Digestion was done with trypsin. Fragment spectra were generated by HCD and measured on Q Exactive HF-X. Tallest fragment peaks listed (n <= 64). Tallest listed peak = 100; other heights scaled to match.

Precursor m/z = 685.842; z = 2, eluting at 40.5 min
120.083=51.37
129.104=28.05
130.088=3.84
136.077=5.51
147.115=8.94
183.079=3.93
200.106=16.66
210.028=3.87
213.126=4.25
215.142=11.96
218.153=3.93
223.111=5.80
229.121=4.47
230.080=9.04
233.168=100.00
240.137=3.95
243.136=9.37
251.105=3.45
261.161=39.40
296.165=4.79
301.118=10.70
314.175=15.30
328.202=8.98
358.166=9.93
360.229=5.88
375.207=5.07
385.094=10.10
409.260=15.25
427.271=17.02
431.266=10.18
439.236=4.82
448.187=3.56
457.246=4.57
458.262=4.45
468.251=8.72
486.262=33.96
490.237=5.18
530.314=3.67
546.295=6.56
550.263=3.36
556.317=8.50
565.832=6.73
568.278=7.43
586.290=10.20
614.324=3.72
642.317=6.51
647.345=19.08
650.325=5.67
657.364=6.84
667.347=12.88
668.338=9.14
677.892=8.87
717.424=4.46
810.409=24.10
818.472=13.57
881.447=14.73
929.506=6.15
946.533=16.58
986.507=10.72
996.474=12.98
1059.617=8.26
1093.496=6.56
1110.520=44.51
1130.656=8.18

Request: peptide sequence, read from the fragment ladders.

The uncharged mass of the precursor at m/z 685.842 (2+) is 1369.669 Da.

y-ion series, C-terminus onward, starting at 19.018 (water plus a proton):
y1 147.115: +128.097 = K
y3 360.229: +213.114 = a gap (could be G + R, or N + V, in either order)
y4 431.266: +71.037 = A
y5 546.295: +115.029 = D
y6 647.345: +101.050 = T
y7 810.409: +163.064 = Y
y8 881.447: +71.038 = A
y9 996.474: +115.027 = D
Step from the final y ion to the whole peptide (MH+): 374.20 = residues not identified by this step

The b series goes from the N-terminus, and its starting value is a proton (1.007):
b2 261.161: +260.154 = a gap (could be F + L/I, in either order)
b3 375.207: +114.046 = N
b4 490.237: +115.030 = D
b ion 1110.520: +620.283 = residues not identified by this step
Last b -> MH+ - H2O (whole peptide): 242.15 = a gap (could be E + L/I, or K + N, in either order)

Given the precursor mass, the b ion at 1110.520 and the y ion at 360.229 break bonds that are 99.06 apart: V
Given the precursor mass, the b ion at 1110.520 and the y ion at 147.115 break bonds that are 114.05 apart: N

Partial sequence: <260.154>NDAYTDAVNK.

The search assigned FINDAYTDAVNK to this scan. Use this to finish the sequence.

The gap of 260.154 is FI, calculated 260.152.
Its calculated mass is 1369.651 Da, and the precursor gives 1369.669.

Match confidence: very high
Fragment assignments: 120.083 (imm(F)), 129.104 (y1-H2O), 130.088 (y1-NH3), 136.077 (imm(Y)), 147.115 (y1), 230.080 (int(ND)), 233.168 (a2), 261.161 (b2), 301.118 (int(NDA)), 360.229 (y3), 375.207 (b3), 431.266 (y4), 490.237 (b4), 546.295 (y5), 647.345 (y6), 810.409 (y7), 881.447 (y8), 996.474 (y9), 1093.496 (b10-NH3), 1110.520 (b10)